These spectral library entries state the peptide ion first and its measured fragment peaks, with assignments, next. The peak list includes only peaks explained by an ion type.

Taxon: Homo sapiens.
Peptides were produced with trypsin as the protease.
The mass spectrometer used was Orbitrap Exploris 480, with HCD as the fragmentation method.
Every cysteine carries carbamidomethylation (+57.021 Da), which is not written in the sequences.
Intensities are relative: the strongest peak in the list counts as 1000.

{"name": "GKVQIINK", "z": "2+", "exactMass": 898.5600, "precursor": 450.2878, "MZ": [101.070,129.102,130.086,147.113,169.097,186.123,244.132,261.156,267.183,285.191,341.220,374.240,598.357,615.386,714.452], "rel": [31,1000,126,181,46,245,46,138,53,55,79,70,42,90,145], "assignment": ["imm Q","y1-H2O+","y1-NH3+","y1+","b2-NH3+","b2+","y2-NH3+","y2+","b3-H2O+","b3+","int(VQI)","y3+","y5-NH3+","y5+","y6+"]}
How sure: 99%